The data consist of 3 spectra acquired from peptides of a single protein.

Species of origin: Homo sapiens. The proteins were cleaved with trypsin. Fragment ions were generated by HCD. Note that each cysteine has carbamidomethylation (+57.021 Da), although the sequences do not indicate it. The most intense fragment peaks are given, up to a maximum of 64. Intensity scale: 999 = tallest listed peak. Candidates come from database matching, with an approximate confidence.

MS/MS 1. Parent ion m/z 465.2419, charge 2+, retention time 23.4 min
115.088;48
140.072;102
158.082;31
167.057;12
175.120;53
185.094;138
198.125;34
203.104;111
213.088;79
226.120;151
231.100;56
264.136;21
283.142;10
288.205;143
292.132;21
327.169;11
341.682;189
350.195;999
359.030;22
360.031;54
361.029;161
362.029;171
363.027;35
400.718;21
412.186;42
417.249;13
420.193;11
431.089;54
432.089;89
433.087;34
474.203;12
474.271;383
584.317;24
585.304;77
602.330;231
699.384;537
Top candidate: ETPQGELR
Reliability: very strong
Ions assigned: y1 (175.12), int PQ-CO (198.13), a2 (203.10), b2-H2O (213.09), int PQ (226.12), b2 (231.10), int PQG (283.14), y2 (288.21), int TPQ (327.17), y6-NH3++ (341.68), y6++ (350.20), y7++ (400.72), int PQGE (412.19), y3 (417.25), y4 (474.27), y5-H2O (584.32), y5-NH3 (585.30), y5 (602.33), y6 (699.38)

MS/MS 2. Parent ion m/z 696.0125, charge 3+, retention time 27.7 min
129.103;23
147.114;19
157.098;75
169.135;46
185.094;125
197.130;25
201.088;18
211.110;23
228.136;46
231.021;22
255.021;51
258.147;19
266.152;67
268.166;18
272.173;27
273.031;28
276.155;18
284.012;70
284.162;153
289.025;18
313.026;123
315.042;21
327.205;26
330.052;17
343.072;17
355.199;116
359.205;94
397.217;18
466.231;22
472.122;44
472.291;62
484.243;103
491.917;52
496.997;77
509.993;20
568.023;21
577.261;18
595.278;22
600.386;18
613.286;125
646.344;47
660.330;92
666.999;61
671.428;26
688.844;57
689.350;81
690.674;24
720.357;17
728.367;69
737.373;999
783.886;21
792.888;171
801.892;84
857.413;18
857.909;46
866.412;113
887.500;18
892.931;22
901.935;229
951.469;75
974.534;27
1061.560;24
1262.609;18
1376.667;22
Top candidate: SPVAEEPGGGGSSSSEAKLSPR
Reliability: very strong
Ions assigned: a2 (157.10), int PV-CO (169.14), b2 (185.09), int PV (197.13), int AE (201.09), y4-NH3++ (228.14), b3-H2O (266.15), int PVA (268.17), y2 (272.17), b3 (284.16), a4 (327.21), b4 (355.20), y3 (359.21), b5-H2O (466.23), y4 (472.29), b5 (484.24), b6-H2O (595.28), y5 (600.39), b6 (613.29), y14++ (660.33), y21+++ (667.00), y6 (671.43), y15++ (688.84), y15++ isotope (689.35), y16-H2O++ (728.37), y16++ (737.37), y17-H2O++ (792.89), y17++ (801.89), y18-H2O++ (857.41), y18-NH3++ (857.91), y18++ (866.41), y8 (887.50), y19-H2O++ (892.93), y19++ (901.94), y20++ (951.47), y9 (974.53), y10 (1061.56)

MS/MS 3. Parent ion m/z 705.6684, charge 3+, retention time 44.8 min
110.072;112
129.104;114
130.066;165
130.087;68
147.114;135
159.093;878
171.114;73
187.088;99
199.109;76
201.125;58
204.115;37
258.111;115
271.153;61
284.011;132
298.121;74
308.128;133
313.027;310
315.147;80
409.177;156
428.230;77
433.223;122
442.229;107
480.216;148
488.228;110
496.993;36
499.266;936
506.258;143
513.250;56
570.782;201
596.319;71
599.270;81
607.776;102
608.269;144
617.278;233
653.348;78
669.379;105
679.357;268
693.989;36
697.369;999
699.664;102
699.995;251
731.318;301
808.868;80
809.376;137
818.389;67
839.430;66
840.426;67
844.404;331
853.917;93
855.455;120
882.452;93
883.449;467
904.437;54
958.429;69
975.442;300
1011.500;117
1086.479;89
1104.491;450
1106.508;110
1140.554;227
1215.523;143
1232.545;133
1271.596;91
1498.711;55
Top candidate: NRLDPTWQEMLN[Deamidated]HATCK
Reliability: very strong
Ions assigned: H immonium (110.07), y1-H2O (129.10), y1-NH3 (130.09), y1 (147.11), W immonium (159.09), int PT-CO (171.11), int PT (199.11), int QE (258.11), b2 (271.15), int WQ (315.15), b7-H2O++ (433.22), b7++ (442.23), y8++ (488.23), b4 (499.27), b8++ (506.26), int PTWQ (513.25), b9++ (570.78), b5 (596.32), y5-NH3 (599.27), y10-H2O++ (607.78), y10-NH3++ (608.27), b6-H2O (679.36), b6 (697.37), p-H2O+++ (699.66), p-NH3+++ (700.00), y6 (731.32), y13++ (808.87), y13++ isotope (809.38), y7 (844.40), a7 (855.46), b7 (883.45), y8-NH3 (958.43), y8 (975.44), b8 (1011.50), y9-H2O (1086.48), y9 (1104.49), b9 (1140.55), y10-NH3 (1215.52), y10 (1232.55), b10 (1271.60)

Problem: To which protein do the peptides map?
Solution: SH3 domain-binding protein 5-like (SH3BP5L, Q7L8J4).

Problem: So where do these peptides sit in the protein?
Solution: ETPQGELR (12-19), SPVAEEPGGGGSSSSEAKLSPR (30-51), NRLDPTWQEMLNHATCK (163-179).

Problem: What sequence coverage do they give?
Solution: 12%, that is 47 of 393 residues.